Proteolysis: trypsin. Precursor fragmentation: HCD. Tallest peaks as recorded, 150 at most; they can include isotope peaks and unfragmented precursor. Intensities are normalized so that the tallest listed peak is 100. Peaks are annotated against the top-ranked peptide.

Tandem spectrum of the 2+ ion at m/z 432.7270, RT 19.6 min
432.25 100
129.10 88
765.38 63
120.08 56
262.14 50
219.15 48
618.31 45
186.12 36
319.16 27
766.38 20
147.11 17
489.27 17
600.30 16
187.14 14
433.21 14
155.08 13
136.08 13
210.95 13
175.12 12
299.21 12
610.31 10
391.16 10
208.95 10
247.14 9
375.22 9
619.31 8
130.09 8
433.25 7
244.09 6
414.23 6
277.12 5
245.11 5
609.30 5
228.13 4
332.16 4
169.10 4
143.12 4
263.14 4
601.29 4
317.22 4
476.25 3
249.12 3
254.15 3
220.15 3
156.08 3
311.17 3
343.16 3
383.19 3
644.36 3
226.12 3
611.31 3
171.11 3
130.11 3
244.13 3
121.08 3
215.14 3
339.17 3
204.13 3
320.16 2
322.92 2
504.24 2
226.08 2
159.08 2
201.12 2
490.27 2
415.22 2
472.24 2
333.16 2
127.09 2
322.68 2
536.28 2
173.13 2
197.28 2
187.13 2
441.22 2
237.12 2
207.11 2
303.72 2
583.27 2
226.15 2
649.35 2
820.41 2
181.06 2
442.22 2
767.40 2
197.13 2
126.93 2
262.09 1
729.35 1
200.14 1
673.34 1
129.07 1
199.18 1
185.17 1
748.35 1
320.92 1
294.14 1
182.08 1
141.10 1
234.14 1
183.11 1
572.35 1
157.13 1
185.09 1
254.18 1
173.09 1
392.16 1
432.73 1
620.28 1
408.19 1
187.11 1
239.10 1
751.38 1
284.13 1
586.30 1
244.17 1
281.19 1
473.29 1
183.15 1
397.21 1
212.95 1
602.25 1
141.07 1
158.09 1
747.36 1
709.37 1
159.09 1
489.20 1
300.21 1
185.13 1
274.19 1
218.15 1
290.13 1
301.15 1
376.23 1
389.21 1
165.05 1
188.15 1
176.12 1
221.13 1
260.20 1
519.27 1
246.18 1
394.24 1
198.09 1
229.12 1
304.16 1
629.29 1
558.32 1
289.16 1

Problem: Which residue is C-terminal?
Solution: The residue is lysine (K).

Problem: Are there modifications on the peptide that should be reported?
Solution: No modifications to list.

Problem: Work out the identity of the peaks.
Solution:
129.10 y1-H2O+
765.38 y6+
120.08 imm F
262.14 y2+
219.15 a2+
618.31 y5+
766.38 y6+ iso1
147.11 y1+
489.27 y4+
600.30 y5-H2O+
391.16 internal FEN
247.14 b2+
375.22 y3+
619.31 y5+ iso1
130.09 y1-NH3+
244.09 internal EN
277.12 internal FE
245.11 y2-NH3+
228.13 internal NL
263.14 y2+ iso1
249.12 internal FE-CO
220.15 a2+ iso1
343.16 internal NLD
383.19 y6++
130.11 y1-H2O+ iso1
244.13 y2-H2O+
121.08 imm F iso1
504.24 internal FENL
226.08 internal EN-H2O
201.12 internal LD-CO
490.27 y4+ iso1
472.24 y4-NH3+
200.14 internal NL-CO
748.35 y6-NH3+
392.16 internal FEN iso1
432.73 precursor++
747.36 y6-H2O+
376.23 y3+ iso1
229.12 internal LD

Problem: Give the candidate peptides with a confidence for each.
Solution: VFENLDK
Match probability: 99%
Lower-ranked matches: none found

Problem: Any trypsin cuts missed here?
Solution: None.